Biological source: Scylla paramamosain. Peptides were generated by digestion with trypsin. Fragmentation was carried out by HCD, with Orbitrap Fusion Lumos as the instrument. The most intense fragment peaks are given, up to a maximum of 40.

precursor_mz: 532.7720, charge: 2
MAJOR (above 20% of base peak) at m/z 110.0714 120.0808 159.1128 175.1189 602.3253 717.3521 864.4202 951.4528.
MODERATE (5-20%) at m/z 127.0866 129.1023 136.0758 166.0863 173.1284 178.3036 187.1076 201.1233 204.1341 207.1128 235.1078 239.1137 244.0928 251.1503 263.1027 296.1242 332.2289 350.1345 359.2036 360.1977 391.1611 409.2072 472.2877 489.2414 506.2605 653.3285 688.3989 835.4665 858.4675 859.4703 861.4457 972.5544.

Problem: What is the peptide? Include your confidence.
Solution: LSFDLENAR
Est. probability: 99%

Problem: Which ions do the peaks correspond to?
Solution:
- 120.0808: imm. F
- 173.1284: a2
- 175.1189: y1
- 201.1233: b2
- 207.1128: internal SF-CO
- 235.1078: internal SF
- 244.0928: internal EN
- 263.1027: internal FD
- 350.1345: internal SFD
- 360.1977: y3
- 489.2414: y4
- 602.3253: y5
- 717.3521: y6
- 864.4202: y7
- 951.4528: y8

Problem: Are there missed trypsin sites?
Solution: The peptide contains none.

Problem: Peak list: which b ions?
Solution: b2.

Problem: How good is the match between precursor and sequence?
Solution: Calculated m/z 532.7722 implies an error of -0.4 ppm.